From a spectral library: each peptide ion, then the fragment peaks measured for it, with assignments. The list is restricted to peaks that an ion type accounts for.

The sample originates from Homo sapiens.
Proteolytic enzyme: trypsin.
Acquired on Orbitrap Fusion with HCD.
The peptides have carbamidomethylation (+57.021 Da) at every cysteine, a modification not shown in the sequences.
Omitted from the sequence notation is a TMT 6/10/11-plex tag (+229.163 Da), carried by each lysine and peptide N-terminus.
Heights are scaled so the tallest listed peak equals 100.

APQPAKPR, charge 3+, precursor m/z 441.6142
158.09 → 7 y1-NH3 | 175.12 → 21 y1 | 230.17 → 100 whole tag | 255.14 → 10 y2-NH3 | 272.17 → 6 y2
273.21 → 22 a1 | 301.21 → 76 b1 | 399.26 → 11 y5++ | 463.29 → 3 y6++ | 511.82 → 28 y7++
526.33 → 24 b6++ | 780.49 → 5 y5-NH3 | 797.52 → 15 y5
Chance of being right: 95%